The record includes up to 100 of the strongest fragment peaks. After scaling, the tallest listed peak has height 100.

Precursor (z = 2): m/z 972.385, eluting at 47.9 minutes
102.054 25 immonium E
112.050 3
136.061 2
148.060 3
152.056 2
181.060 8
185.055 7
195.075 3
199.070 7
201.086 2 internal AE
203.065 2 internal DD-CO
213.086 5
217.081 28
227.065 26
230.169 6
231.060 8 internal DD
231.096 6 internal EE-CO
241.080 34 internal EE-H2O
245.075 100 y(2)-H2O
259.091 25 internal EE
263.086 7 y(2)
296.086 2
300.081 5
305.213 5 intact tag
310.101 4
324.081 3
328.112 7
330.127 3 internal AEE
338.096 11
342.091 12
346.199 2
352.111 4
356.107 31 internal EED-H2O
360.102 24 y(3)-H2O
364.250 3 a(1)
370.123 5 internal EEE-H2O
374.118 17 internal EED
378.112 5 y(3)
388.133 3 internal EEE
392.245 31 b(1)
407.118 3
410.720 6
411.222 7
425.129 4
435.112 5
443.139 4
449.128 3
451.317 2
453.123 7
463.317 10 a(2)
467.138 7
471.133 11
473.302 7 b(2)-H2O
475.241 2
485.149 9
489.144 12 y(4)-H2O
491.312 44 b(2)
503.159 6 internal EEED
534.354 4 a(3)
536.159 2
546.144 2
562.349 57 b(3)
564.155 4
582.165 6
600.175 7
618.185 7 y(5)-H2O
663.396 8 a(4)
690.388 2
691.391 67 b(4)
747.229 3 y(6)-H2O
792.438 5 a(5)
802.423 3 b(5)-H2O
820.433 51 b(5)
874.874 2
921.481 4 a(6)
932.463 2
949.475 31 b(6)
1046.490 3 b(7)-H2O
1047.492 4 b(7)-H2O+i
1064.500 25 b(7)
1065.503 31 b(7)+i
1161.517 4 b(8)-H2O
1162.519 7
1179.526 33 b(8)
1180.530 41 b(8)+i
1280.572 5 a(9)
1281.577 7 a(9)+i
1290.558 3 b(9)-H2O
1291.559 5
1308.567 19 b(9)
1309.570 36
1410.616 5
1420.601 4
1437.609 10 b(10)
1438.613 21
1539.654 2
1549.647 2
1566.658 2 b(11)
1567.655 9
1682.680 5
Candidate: (tmtpro)-SVAEEEDDEEEDED (99%)
Mods: a TMTpro tag on the N-terminus; Formula: C70[13C]7H115N15[15N]2O41; Share of listed intensity explained: 71%; Termini: one end was not made by the enzyme; Order not shown by the fragments: E13-D14

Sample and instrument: Conditions of this sample: fraction: 1. enzyme=trypsin. Which fragmentation method? HCD.